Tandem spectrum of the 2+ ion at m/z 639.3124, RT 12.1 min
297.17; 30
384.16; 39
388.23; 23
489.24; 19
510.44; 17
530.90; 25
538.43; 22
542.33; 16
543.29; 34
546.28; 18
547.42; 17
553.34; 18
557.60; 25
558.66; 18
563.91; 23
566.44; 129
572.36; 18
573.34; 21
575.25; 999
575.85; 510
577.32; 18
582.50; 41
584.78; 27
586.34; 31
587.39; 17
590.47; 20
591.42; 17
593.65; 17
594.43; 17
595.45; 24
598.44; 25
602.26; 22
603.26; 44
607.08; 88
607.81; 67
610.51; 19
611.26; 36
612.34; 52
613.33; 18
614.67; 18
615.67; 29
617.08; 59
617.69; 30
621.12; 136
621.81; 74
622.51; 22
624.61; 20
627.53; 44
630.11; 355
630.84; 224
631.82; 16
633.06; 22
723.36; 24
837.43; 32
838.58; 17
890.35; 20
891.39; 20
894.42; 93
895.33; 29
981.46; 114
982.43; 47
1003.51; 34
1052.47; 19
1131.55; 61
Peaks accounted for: 388.23: y3 +LQK; 723.36: y6 +M(+15.99)ST; 837.43: y7 +N; 894.42: y8 +G; 981.46: y9 +S; 575.25: y11^2 +PA; 297.17: b4; 384.16: b5 +S; 890.35: b10; 1003.51: b11 +L; 566.44: y11-H2O^2; 630.11: p-H2O^2; 838.58: y7 M+1; 895.33: y8 M+1; 982.43: y9 M+1
Suggested sequence: GAPASGNM(+15.99)STLQK
Estimated confidence: 0.99
Modifications: oxidation on M8
Elemental formula: C51H88N16O20S
Theoretical neutral mass: 1276.6082 Da
Error: +1.6 ppm
Intensity explained: 47%
Observed mass: 1276.610 Da
Cleavage: one end was not made by the enzyme

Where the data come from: Conditions of this sample: run type: standard; material: synthetic tryptic peptide pool. Data were collected with CID fragmentation on Orbitrap Fusion ETD. Fragment m/z values are accurate only to about 0.5. Origin: chemical peptide synthesis.